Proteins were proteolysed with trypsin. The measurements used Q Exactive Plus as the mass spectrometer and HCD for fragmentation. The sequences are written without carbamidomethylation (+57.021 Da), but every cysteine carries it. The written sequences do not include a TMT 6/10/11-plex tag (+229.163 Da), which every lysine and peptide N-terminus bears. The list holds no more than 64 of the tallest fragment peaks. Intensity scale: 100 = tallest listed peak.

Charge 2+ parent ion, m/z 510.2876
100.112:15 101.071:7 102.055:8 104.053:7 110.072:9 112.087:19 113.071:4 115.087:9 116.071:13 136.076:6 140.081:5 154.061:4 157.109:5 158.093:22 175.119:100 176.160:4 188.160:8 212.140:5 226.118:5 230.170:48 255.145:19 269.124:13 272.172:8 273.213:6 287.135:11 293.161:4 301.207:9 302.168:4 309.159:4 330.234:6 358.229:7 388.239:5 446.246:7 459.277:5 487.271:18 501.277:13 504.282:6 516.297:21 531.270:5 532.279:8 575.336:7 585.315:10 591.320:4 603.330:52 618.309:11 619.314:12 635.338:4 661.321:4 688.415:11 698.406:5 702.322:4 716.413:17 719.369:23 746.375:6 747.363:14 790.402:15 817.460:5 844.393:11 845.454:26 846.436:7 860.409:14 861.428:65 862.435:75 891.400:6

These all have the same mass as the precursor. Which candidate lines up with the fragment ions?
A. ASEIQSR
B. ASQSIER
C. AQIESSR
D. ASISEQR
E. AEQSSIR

Best fit: B

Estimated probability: 99%
Explained peaks: 175.119: y1 | 603.330: b4 | 230.170: cleaved tag | 845.454: b6 | 719.369: y6 | 158.093: y1-NH3 | 516.297: b3 | 112.087: immonium R-NH3 | 716.413: b5 | 501.277: parent-H2O^2 | 688.415: a5 | 287.135: y2-NH3 | 585.315: b4-H2O | 301.207: b1 | 102.055: immonium E | 101.071: immonium Q | 575.336: a4 | 273.213: a1 | 504.282: y4 | 157.109: y1-H2O | 817.460: a6 | 388.239: b2 | 698.406: b5-H2O